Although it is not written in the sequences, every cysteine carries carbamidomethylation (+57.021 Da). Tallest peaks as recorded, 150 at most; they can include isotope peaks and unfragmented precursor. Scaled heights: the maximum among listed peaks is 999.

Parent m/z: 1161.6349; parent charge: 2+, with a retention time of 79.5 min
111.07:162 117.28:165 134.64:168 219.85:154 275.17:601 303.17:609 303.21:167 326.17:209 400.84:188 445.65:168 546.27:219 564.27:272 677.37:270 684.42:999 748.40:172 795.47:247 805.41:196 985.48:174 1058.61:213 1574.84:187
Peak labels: 684.42 [y6], 1058.61 [y9 +FVQ], 1574.84 [y15], 303.17 [b2 +[Acetyl]-FL], 564.27 [b5 +FGG], 677.37 [b6 +L], 748.40 [b7 +A], 805.41 [b8 +G], 795.47 [y7-NH3], 546.27 [b5-H2O], 275.17 [a2], 326.17 [internal PLD]
What it could be:
1) [Acetyl]-FLFGGLAGMGATVFVQPLDLVK 0.40
Neutral mass: 2321.255 Da

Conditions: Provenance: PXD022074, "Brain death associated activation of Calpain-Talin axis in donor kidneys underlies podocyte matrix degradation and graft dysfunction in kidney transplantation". Source species: Homo sapiens. Sample conditions: run type: fraction series; material: kidney cortex biopsy, pooled; fraction: gel slice 18. Protein digestion was performed with trypsin. For these measurements the instrument was Q Exactive HF.